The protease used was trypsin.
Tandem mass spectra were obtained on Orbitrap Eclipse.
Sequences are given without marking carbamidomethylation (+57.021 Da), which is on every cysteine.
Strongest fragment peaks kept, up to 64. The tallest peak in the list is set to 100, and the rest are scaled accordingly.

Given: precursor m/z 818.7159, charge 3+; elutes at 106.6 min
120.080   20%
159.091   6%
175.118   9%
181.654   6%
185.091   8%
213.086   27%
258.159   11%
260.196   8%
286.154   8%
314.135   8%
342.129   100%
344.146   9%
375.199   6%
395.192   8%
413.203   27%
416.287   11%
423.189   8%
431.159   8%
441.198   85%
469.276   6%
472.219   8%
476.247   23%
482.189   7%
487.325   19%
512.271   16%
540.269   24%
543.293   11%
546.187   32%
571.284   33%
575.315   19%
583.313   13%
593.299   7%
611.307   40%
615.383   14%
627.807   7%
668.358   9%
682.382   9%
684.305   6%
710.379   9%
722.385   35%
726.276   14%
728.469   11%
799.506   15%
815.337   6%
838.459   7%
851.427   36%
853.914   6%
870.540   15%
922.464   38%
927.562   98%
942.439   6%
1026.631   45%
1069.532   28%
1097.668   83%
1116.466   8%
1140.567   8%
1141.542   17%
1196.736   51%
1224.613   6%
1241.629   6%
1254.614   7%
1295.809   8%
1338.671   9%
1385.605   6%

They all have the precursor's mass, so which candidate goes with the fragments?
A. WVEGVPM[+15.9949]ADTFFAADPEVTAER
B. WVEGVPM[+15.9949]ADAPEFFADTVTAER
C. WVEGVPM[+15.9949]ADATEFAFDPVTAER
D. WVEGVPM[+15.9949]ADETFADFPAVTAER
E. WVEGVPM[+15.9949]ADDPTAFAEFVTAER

The peptide is WVEGVPM[+15.9949]ADDPTAFAEFVTAER (E). Series b and y, matched ions: 8 for A, 8 for B, 8 for C, 8 for D and 15 for E.

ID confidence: very strong, 99%
Fragment assignments: 922.464 (y8), 851.427 (y7), 722.385 (y6), 571.284 (b5), 546.187 (internal-PM[+15.9949]ADD), 1069.532 (y9), 476.247 (y4), 120.080 (immonium F), 575.315 (y5), 543.293 (a5), 258.159 (a2), 175.118 (y1), 1338.671 (y12), 431.159 (internal-PM[+15.9949]AD), 472.219 (b4), 1140.567 (y10), 314.135 (internal-DPT), 1116.466 (b10), 286.154 (b2), 375.199 (y3), 159.091 (immonium W), 1385.605 (b13)